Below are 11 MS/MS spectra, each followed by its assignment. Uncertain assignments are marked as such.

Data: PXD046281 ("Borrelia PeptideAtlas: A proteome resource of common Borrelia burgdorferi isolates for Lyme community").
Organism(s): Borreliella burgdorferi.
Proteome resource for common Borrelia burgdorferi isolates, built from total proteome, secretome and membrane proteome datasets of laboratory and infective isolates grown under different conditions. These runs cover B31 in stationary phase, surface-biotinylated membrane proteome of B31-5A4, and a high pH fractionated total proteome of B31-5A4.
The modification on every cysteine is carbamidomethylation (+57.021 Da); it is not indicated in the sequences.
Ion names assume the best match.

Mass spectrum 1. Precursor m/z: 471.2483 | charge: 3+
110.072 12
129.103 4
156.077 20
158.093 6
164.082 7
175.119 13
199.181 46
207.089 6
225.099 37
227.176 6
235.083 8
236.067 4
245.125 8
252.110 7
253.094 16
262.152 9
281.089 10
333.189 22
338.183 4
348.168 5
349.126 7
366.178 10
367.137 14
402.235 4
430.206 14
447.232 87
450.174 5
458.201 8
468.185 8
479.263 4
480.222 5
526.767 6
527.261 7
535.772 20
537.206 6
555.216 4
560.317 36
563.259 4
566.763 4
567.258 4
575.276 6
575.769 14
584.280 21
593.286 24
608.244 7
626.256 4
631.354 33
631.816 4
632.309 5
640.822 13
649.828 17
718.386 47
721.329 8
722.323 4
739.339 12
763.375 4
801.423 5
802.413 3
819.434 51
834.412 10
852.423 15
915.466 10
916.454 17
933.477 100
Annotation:
110.07 → imm H
158.09 → y1-NH3
175.12 → y1
199.18 → a2
225.10 → int. N(+0.98)H-CO
227.18 → b2
245.13 → y2-NH3
252.11 → int. HN
253.09 → int. N(+0.98)H
262.15 → y2
333.19 → y3
366.18 → int. IN(+0.98)H
367.14 → int. N(+0.98)HN
430.21 → y4-NH3
447.23 → y4
468.19 → int. N(+0.98)HNT
479.26 → b4
480.22 → int. IN(+0.98)HN
526.77 → y10-H2O 2+
527.26 → y10-NH3 2+
535.77 → y10 2+
560.32 → y5
584.28 → y11-H2O 2+
631.35 → y6
640.82 → y12-H2O 2+
649.83 → y12 2+
718.39 → y7
763.38 → b7-H2O
801.42 → y8-H2O
802.41 → y8-NH3
819.43 → y8
834.41 → b8-H2O
852.42 → b8
915.47 → y9-H2O
916.45 → y9-NH3
933.48 → y9
Matches: {"IIN(+0.98)HNTSAINASR": "very strong"}

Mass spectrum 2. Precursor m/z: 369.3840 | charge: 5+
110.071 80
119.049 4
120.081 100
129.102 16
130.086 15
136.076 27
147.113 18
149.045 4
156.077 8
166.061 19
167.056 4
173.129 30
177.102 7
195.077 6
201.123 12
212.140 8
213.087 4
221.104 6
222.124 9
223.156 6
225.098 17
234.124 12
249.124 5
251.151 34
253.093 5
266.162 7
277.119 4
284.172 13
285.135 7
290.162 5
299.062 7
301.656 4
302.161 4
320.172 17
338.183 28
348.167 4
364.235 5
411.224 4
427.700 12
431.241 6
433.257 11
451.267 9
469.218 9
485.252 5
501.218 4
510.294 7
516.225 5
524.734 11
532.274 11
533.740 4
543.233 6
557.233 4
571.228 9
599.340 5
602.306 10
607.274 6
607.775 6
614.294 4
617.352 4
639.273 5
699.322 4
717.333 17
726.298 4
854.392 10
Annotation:
110.07 → imm H
120.08 → imm F
129.10 → y1-H2O
130.09 → y1-NH3
147.11 → y1
173.13 → int. SL-CO
201.12 → int. SL
223.16 → int. IH-CO
225.10 → int. HS
249.12 → int. FE-CO
251.15 → int. IH
253.09 → int. HD
266.16 → y2-H2O
277.12 → int. FE
284.17 → y2
285.14 → int. FH
301.66 → y5 2+
302.16 → y5 2+ M+1
320.17 → int. IHS-H2O
338.18 → int. IHS
364.24 → b3
427.70 → y7 2+
431.24 → y3
433.26 → b4-H2O
451.27 → b4
469.22 → y8-CH4SO 2+
485.25 → b8-H2O 2+
501.22 → y8 2+
602.31 → y5
607.27 → y10-CH4SO 2+
607.78 → y10-CH4SO 2+ M+1
614.29 → parent 3+
639.27 → y10 2+
699.32 → y6-H2O
717.33 → y6
854.39 → y7
Matches: {"IIHSLFEM(+15.99)HDGNFHK as its M+2 isotope": "very strong"}

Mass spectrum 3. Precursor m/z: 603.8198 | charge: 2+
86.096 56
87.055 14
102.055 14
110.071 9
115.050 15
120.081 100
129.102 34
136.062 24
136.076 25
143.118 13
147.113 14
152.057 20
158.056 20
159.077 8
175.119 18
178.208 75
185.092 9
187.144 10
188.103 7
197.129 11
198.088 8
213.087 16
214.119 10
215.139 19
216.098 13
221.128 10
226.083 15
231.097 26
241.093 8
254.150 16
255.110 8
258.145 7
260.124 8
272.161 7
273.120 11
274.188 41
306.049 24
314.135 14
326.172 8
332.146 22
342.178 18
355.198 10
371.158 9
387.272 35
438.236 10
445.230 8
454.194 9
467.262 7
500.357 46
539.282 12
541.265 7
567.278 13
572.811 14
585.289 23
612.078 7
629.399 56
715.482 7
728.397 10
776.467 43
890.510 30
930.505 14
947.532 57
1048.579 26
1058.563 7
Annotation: no assignments
Matches: no confident match

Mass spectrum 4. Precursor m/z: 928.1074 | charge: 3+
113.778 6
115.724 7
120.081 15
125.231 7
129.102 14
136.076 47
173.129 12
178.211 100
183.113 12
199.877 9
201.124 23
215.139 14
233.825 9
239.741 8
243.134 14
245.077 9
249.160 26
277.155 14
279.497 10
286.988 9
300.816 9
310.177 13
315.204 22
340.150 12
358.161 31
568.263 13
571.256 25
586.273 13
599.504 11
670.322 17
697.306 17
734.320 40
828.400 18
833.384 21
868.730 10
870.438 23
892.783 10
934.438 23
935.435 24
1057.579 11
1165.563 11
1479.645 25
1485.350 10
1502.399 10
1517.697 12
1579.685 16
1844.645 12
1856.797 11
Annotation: no assignments
Matches: unidentified

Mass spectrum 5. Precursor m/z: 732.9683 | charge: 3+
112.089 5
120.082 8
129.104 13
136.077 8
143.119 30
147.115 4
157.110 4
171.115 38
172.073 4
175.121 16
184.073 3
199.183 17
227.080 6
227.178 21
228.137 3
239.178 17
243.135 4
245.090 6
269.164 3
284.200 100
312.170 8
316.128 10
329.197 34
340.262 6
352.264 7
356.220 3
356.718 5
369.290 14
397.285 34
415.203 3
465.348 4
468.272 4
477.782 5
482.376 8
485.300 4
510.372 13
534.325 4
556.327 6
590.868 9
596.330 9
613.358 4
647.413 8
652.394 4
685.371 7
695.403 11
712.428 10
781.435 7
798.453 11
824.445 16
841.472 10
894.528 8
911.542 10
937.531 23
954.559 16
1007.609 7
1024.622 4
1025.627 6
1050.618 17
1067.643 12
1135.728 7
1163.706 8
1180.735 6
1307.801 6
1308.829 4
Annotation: no assignments
Matches: not identified

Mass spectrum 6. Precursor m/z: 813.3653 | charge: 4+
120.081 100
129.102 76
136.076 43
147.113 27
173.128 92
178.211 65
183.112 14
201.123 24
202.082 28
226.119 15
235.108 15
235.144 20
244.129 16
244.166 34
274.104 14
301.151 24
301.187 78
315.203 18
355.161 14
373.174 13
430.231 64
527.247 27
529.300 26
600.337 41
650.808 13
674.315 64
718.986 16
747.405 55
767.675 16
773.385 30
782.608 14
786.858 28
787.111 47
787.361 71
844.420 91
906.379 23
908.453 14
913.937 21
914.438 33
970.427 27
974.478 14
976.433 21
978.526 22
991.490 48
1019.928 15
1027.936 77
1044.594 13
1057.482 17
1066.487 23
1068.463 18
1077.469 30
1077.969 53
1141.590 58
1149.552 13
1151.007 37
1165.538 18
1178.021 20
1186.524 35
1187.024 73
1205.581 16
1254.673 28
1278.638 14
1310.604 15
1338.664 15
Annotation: no assignments
Matches: no reliable match

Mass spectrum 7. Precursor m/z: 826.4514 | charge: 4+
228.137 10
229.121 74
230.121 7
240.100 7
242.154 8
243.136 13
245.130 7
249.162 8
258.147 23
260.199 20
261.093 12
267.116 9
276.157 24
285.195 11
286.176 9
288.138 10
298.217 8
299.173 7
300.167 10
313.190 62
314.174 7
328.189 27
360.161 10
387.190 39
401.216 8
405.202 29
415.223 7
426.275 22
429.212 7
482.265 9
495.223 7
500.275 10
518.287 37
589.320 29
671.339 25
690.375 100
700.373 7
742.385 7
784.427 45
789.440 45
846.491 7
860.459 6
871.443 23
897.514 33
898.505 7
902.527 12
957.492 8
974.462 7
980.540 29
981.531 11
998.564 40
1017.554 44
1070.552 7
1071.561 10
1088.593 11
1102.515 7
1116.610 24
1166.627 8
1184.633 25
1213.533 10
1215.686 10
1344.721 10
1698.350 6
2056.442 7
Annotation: no assignments
Matches: unidentified

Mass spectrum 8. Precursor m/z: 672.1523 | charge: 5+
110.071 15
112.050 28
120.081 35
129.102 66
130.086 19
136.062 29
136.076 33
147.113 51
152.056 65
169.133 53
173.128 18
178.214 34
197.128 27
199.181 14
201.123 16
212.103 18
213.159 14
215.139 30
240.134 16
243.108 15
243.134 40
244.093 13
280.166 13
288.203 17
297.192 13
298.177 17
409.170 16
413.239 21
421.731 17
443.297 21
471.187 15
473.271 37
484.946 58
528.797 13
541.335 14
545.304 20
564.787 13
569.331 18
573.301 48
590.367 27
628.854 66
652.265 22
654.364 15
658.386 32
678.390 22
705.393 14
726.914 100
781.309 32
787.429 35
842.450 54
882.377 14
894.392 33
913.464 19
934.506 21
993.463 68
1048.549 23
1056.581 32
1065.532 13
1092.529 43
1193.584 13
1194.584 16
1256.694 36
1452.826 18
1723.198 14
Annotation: no assignments
Matches: not identified

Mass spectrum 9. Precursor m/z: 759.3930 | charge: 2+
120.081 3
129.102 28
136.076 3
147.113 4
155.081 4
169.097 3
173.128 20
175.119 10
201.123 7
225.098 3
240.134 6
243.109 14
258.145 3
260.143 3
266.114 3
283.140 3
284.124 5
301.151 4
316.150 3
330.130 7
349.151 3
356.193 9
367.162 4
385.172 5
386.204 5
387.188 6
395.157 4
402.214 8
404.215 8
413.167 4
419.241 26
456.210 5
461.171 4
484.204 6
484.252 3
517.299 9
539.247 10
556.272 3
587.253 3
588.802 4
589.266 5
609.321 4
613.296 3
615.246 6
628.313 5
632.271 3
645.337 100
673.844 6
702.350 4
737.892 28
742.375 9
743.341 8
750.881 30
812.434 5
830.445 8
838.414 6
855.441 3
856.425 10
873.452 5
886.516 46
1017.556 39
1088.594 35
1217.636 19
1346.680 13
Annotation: no assignments
Matches: not identified

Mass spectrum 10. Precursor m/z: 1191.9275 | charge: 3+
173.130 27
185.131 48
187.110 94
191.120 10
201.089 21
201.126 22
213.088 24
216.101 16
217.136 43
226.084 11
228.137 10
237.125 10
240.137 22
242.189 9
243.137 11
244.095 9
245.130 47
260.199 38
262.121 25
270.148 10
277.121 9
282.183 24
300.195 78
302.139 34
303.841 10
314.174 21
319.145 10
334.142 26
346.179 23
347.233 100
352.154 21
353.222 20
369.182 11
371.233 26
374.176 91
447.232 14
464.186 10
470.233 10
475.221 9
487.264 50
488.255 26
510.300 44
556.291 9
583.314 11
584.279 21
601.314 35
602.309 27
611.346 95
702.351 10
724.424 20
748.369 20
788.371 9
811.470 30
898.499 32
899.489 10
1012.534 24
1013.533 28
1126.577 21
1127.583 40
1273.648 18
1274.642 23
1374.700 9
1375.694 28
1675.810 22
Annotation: no assignments
Matches: not identified

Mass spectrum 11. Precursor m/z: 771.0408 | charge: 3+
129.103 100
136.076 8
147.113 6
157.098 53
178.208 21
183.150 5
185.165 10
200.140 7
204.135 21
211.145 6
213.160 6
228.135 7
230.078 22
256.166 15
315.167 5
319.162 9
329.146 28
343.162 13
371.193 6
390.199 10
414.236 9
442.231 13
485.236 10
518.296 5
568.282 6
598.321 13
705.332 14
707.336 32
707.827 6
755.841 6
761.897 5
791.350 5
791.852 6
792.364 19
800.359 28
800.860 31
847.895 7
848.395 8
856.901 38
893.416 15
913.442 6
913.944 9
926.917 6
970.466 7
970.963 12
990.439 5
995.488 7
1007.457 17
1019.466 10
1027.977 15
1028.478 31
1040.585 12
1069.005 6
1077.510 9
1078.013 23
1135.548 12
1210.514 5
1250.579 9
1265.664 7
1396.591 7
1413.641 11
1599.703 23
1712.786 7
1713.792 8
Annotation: no assignments
Matches: unidentified